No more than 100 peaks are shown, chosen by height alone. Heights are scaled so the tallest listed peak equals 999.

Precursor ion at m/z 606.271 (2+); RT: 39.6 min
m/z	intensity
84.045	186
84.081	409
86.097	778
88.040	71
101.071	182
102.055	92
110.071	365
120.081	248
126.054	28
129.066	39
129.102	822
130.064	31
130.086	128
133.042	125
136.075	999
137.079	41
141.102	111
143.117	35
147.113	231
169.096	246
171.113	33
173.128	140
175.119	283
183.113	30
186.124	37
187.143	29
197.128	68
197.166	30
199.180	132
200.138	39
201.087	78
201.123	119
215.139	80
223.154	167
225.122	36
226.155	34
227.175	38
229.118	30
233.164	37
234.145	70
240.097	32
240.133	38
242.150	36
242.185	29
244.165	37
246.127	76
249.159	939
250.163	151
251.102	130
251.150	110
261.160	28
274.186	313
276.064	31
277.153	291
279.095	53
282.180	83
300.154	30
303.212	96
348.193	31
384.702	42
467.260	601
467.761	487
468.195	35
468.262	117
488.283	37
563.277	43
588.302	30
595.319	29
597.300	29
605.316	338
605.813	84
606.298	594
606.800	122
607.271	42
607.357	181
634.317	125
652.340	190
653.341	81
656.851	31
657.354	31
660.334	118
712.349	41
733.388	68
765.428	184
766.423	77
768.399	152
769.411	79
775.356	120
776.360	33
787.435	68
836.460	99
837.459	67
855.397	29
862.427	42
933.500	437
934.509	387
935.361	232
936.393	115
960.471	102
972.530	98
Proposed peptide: YLC[+57.0215]DGDVDVR
Probability: 0.99
Other possibilities: nothing close
Modified residues: carbamidomethylation on C3; Molecular formula: C50H78N14O19S; Calculated monoisotopic mass: 1210.5288 Da; Intensity explained: 29%; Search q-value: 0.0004; Observed mass: 1210.527 Da; Stretches of unproven order: Y1-L2, G5-D6, V7-D8
Ions assigned:
- 86.097: imm. L/I
- 88.040: imm. D
- 133.042: imm. C(cam)
- 136.075: imm. Y
- 137.079: imm. Y iso1
- 175.119: y1
- 249.159: a2
- 250.163: a2 iso1
- 274.186: y2
- 277.153: b2
- 468.195: y8²⁺
- 488.283: y4
- 660.334: y6
- 775.356: y7
- 776.360: y7 iso1
Probable second peptide in the scan: YLPALGYEKR, charge 2, m/z 605.33; its peaks: y2 303.212, y4 595.319, y5 652.340, y6 765.428, y7 836.460

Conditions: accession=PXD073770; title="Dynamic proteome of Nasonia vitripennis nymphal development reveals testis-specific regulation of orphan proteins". The biological source of the sample is Nasonia vitripennis. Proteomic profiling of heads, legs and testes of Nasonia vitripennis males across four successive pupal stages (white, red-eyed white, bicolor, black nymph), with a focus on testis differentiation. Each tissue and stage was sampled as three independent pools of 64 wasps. The peptides come from proteins digested with trypsin. Spectrometer: Q Exactive HF.